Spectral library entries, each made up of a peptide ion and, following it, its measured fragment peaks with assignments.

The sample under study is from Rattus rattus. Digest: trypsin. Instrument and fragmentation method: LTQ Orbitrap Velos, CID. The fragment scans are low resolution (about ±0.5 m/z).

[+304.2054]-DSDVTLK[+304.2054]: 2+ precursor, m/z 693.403
201.18,823
202.22,83
203.20,174
205.25,116
219.28,148
221.23,111
322.45,75
419.42,86
420.33,618 (b1)
421.25,86 (b1 M+1)
451.41,664 (y1)
452.33,104 (y1 M+1)
507.30,82 (b2)
532.47,59
559.40,64
564.54,107 (y2)
565.47,57
601.45,91
602.43,75
621.46,89
622.40,999 (b3)
623.38,58 (b3 M+1)
662.20,70
665.59,190 (y3)
721.54,228 (b4)
764.55,457 (y4)
765.71,128 (y4 M+1)
804.64,248 (b5-H2O)
822.59,117 (b5)
823.52,58 (b5 M+1)
879.62,68 (y5)
917.66,116 (b6-H2O)
935.76,133
966.66,266 (y6)
967.71,111 (y6 M+1)
1063.94,71
1081.65,530
1082.77,253
1167.87,193
1239.74,71
Est. probability: 0.90

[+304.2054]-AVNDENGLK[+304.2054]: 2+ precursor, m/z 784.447
376.24,412 (b1)
451.43,289 (y1)
475.19,269 (b2)
556.27,148
589.47,156 (b3)
607.43,100
621.36,103 (y3)
704.39,653 (b4)
705.53,150 (b4 M+1)
724.61,139
731.10,117
735.53,413 (y4)
744.90,95
748.48,123
749.87,95
751.91,728
752.65,137
757.44,142
813.12,105
833.63,100 (b5)
846.55,195 (y5-H2O)
864.67,268 (y5)
865.80,112 (y5 M+1)
947.44,140 (b6)
979.70,95 (y6)
1089.33,113
1093.51,268 (y7)
1094.57,118 (y7 M+1)
1099.72,110 (b8-H2O)
1117.72,297 (b8)
1118.70,160 (b8 M+1)
1134.76,128
1192.64,366 (y8)
1246.59,191
1262.72,111
1263.70,999
1264.71,354
1347.70,119
1348.67,159
1349.72,339
Est. probability: 0.99

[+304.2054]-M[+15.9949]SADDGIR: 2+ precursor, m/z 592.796
175.28,17
310.46,19
345.50,212 (y3)
346.49,36
373.45,15
388.49,27
452.46,21 (b1)
460.41,136 (y4)
461.43,34 (y4 M+1)
520.52,15
535.64,29
536.72,14
538.42,14
539.37,19
540.08,15
548.26,18
549.46,20
551.81,24
552.46,15
557.23,28 (y5-H2O)
561.02,999
646.32,15
661.29,85
662.29,19
725.24,79 (b4)
726.22,22 (b4 M+1)
733.23,46 (y7)
734.23,15 (y7 M+1)
776.22,94
777.20,26
790.22,15
816.18,103
817.20,36
840.16,75
841.13,31
877.19,15
878.15,45
879.16,29
880.11,50
881.12,21
Est. probability: 0.95

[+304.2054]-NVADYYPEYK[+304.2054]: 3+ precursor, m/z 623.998
199.11,21
201.24,19
219.20,22
227.14,73
307.95,19
390.29,29
411.76,20
419.40,19 (b1)
420.92,999 (y4++)
421.85,17
434.40,102 (b5++)
451.40,190 (y1)
452.44,26 (y1 M+1)
502.20,133 (y5++)
502.94,38
508.34,24
515.72,89 (b6++)
516.34,49
518.34,44 (b2)
564.52,22 (b7++)
589.42,22 (b3)
704.46,183 (b4)
705.46,41 (b4 M+1)
710.57,42 (b9++)
743.47,63 (y3)
783.76,36
825.74,17
826.68,33
839.75,41
840.56,701 (y4)
841.55,219 (y4 M+1)
842.55,18
866.65,26
867.51,467 (b5)
868.50,155 (b5 M+1)
1029.76,27
1030.57,472 (b6)
1031.54,176 (b6 M+1)
1032.57,24
1256.60,31 (b8)
Est. probability: 0.99

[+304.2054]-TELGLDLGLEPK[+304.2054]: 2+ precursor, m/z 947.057
330.19,137
362.25,192
388.30,140
406.30,153 (b1)
451.42,124 (y1)
535.20,110 (b2)
548.33,999 (y2)
549.34,101 (y2 M+1)
629.35,104
648.40,177 (b3)
659.43,106 (y3-H2O)
677.61,175 (y3)
705.56,103 (b4)
818.67,231 (b5)
848.67,121
915.56,282 (b6-H2O)
916.62,131 (b6-H2O M+1)
961.68,146
1046.68,413 (b7)
1054.79,91
1075.72,151 (y7)
1095.14,98
1103.78,224 (b8)
1104.55,145
1190.04,103
1198.78,142 (b9-H2O)
1216.78,253 (b9)
1217.87,244 (b9 M+1)
1245.60,184 (y9)
1246.77,125 (y9 M+1)
1327.71,321 (b10-H2O)
1345.66,855 (b10)
1346.80,253 (b10 M+1)
1358.90,170 (y10)
1359.98,203
1488.83,153
1570.98,147
1589.01,406
1590.07,507
1751.19,98
Est. probability: 0.99

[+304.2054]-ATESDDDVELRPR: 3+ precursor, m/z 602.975
271.44,345 (y4++)
272.30,140
376.40,165
385.50,999 (y6++)
386.38,76
411.40,59
442.98,577 (y7++)
459.36,82
500.48,505 (y8++)
501.36,54
524.34,169
525.43,51
541.37,95 (y4)
653.28,233 (y5-NH3)
654.29,73 (y5-NH3 M+1)
656.90,61
665.88,64 (y11++)
670.32,71 (y5)
716.42,255 (y12++)
742.88,95
751.68,536
752.37,675
768.08,60 (b11++)
769.05,127 (y6)
794.55,70
808.20,159 (b5)
809.18,66 (b5 M+1)
821.87,68
822.84,76
823.91,88
825.86,76
830.88,100
831.94,97
832.87,96
833.78,57
923.10,154 (b6)
924.08,61 (b6 M+1)
1038.08,197 (b7)
1039.09,108 (b7 M+1)
1266.51,57 (b9)
Est. probability: 0.99